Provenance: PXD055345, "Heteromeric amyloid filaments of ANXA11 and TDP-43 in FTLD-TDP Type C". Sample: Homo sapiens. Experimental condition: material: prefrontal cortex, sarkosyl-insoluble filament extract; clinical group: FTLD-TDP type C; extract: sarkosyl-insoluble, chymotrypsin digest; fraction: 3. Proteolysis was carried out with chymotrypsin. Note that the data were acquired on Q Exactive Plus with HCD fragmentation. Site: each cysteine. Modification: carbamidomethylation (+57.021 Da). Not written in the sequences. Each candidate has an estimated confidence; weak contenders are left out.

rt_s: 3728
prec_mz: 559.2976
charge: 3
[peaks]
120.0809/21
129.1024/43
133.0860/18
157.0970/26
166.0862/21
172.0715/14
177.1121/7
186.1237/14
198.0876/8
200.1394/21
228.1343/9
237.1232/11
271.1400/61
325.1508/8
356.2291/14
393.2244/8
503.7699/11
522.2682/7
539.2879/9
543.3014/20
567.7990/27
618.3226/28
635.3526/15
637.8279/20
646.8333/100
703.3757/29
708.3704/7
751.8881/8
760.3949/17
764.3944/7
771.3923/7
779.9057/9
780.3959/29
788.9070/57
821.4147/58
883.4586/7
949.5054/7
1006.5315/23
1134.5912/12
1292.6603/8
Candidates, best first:
#1 VGNLGTGAGKGELERAF (99%)
Monoisotopic mass: 1674.8689 Da
Precursor error: +1.2 ppm
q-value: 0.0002
Measured neutral mass: 1674.871 Da
Residues the ladder does not order: none
Explained peaks:
- 166.0862: y1
- 237.1232: y2
- 393.2244: y3
- 522.2682: y4
- 635.3526: y5
- 764.3944: y6
- 821.4147: y7
- 949.5054: y8
- 1006.5315: y9
- 503.7699: y9^2
- 539.2879: y10^2
- 1134.5912: y11
- 567.7990: y11^2
- 618.3226: y12^2
- 1292.6603: y13
- 646.8333: y13^2
- 703.3757: y14^2
- 760.3949: y15^2
- 788.9070: y16^2
- 157.0970: b2
- 271.1400: b3
- 637.8279: y13-18^2
- 751.8881: y15-17^2
- 779.9057: y16-18^2
- 780.3959: y16-17^2
- 129.1024: a2
- 172.0715: int(GN)
- 186.1237: int(GK)
- 200.1394: int(NL-28)
- 228.1343: int(NL)
- 120.0809: F immonium